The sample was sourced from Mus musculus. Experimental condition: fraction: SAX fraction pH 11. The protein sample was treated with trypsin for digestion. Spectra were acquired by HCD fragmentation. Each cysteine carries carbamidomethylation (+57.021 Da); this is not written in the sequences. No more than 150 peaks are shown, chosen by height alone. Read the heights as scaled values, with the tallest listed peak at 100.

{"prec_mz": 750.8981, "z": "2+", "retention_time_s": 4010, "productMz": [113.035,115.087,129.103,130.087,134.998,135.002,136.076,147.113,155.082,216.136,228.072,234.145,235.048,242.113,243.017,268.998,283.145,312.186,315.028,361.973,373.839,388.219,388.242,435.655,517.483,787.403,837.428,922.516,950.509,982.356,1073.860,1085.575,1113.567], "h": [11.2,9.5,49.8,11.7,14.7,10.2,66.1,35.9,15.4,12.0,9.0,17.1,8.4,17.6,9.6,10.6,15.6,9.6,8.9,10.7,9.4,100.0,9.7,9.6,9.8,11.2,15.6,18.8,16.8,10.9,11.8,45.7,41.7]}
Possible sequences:
- YFIQREIYPGSK (strong, 90%)
Modified residues: none | Calculated monoisotopic mass: 1499.7773 Da | Mass error: +2.9 ppm | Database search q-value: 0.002
Fragment assignments: 147.113 (y1) | 234.145 (y2) | 388.219 (y4) | 837.428 (b6) | 950.509 (b7) | 1113.567 (b8) | 129.103 (y1-H2O) | 130.087 (y1-NH3) | 216.136 (y2-H2O) | 283.145 (a2) | 922.516 (a7) | 1085.575 (a8) | 155.082 (int. PG) | 242.113 (int. PGS) | 136.076 (Y immonium)